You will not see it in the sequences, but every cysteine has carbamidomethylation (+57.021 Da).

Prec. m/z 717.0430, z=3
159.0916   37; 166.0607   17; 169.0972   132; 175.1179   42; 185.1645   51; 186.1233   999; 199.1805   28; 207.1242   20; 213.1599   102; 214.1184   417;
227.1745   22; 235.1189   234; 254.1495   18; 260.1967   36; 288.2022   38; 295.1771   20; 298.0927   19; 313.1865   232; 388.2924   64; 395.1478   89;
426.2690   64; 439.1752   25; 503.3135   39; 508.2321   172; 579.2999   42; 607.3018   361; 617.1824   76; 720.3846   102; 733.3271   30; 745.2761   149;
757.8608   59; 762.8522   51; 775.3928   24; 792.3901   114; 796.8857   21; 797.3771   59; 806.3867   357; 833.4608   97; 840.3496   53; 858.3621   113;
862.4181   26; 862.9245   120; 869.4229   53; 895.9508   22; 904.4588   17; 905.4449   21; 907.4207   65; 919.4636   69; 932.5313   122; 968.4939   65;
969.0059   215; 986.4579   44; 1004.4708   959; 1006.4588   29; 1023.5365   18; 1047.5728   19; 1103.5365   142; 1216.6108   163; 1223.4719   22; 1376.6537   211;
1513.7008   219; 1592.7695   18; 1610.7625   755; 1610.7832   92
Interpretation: NVVLIPHCLVPDCEDKIK [almost certain, 99%]
Modifications: only the fixed ones
Error: +0.0 ppm
Matched intensity: 74%
Backbone bonds with an ion: 14 of 17
Organism: Sordaria macrospora
Measured neutral mass: 2148.107 Da
Residues the ladder does not order: N1-V2, C13-E14, I17-K18
Fragment ions:
185.1645,internal VL-CO
186.1233,a2
199.1805,internal LI-CO
207.1242,internal PH-CO
213.1599,internal VL
214.1184,b2
227.1745,internal LI
235.1189,internal PH
260.1967,y2
295.1771,b3-H2O
313.1865,b3
388.2924,y3
395.1478,internal PHC
426.2690,b4
503.3135,y4
508.2321,internal IPHC
607.3018,internal PHCLV
617.1824,internal PDCED
745.2761,internal PDCEDK
792.3901,y6
796.8857,y13-H2O²⁺
797.3771,y13-NH3²⁺
862.4181,y14²⁺
907.4207,y7
968.4939,y16²⁺
986.4579,y8-H2O
1004.4708,y8
1103.5365,y9
1216.6108,y10
1376.6537,y11
1513.7008,y12
1592.7695,y13-H2O
1610.7625,y13

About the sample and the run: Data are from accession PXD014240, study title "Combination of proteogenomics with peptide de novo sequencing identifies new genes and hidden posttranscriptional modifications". Sample: Sordaria macrospora. Experimental condition: strain: R19027 (wild type); genotype: wild type; genome: PRJNA391581; material: mycelium; time: 7 days; medium: BMM liquid medium; method: trypsin digestion, pH 8. The sample was digested using trypsin.